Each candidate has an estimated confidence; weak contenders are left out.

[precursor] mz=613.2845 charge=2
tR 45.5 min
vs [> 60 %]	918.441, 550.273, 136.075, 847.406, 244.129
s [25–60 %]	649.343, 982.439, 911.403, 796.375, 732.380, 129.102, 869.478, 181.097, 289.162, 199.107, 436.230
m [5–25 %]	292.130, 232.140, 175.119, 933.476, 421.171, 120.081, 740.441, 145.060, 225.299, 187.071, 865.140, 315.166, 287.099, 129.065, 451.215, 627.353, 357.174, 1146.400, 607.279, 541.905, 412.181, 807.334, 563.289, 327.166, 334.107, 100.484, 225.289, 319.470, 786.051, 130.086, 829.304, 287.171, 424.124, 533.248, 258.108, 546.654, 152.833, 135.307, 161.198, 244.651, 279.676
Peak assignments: {"y1": 175.119, "y2": 232.140, "y3": 289.162, "y4": 436.230, "y5": 550.273, "y6": 649.343, "y7": 796.375, "y8": 911.403, "y9": 982.439, "b2": 145.060, "b3": 244.129, "b4": 315.166, "y5-NH3": 533.248, "y7-CH4SO": 732.380, "y8-CH4SO": 847.406, "y9-CH4SO": 918.441, "b5-H2O": 412.181, "a4": 287.171, "internal ADM(ox)": 334.107, "imm. F": 120.081}
Possible sequences:
* SGVADM(ox)VNFGGR (confidence 99%)
Elemental formula: C50H80N16O18S; Precursor mass error: -1.0 ppm; Intensity explained: 54%; Backbone bonds with an ion: 10 of 11; Precursor neutral mass: 1224.554 Da

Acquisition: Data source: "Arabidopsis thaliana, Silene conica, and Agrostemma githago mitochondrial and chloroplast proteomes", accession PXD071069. The peptides come from proteins digested with trypsin. These are HCD spectra acquired on Q Exactive HF.